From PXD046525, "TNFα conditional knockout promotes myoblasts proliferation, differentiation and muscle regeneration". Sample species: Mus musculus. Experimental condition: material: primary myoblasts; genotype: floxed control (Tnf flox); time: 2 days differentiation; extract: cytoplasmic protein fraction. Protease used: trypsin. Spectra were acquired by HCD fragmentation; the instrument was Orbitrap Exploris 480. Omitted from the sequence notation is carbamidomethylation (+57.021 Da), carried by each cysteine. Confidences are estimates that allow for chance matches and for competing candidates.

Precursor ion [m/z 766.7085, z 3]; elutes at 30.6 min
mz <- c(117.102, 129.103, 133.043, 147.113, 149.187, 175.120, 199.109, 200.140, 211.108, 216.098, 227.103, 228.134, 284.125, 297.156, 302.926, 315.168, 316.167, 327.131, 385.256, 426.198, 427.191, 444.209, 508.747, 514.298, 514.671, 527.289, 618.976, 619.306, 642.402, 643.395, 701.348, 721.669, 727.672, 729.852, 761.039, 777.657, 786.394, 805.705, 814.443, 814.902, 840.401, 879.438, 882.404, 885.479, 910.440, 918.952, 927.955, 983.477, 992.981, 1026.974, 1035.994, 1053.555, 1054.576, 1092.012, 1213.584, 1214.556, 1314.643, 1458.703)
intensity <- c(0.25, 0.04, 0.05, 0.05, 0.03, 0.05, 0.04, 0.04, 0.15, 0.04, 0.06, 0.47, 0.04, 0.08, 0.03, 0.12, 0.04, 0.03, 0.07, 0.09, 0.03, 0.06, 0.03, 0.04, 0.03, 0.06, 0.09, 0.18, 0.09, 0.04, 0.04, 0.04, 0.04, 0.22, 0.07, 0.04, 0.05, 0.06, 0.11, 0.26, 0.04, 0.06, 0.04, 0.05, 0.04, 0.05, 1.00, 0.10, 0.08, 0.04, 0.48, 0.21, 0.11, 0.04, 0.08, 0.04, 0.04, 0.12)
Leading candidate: VQSEPEGLGSTCPAAGDKEPLR (confidence 99%)
Error: +3.4 ppm | Matched intensity: 77% | Backbone bonds with an ion: 17 of 21 | Protein: Paxillin (Pxn, A0A1D5RMM8) | Organism: Mus musculus
Peak assignments: [(175.120, "y1"), (385.256, "y3"), (514.298, "y4"), (642.402, "y5"), (814.443, "y7"), (885.479, "y8"), (1053.555, "y10"), (527.289, "y10++"), (1213.584, "y11"), (1314.643, "y12"), (701.348, "y13++"), (1458.703, "y14"), (729.852, "y14++"), (786.394, "y15++"), (814.902, "y16++"), (879.438, "y17++"), (927.955, "y18++"), (1035.994, "y20++"), (228.134, "b2"), (315.168, "b3"), (444.209, "b4"), (840.401, "b8"), (918.952, "y18-H2O++"), (983.477, "y19-H2O++"), (1026.974, "y20-H2O++"), (211.108, "b2-NH3"), (297.156, "b3-H2O"), (426.198, "b4-H2O"), (200.140, "a2"), (761.039, "parent-NH3+++"), (199.109, "internal-EP-CO"), (216.098, "internal-QS"), (227.103, "internal-EP"), (284.125, "internal-PEG"), (133.043, "C(cam) immonium")]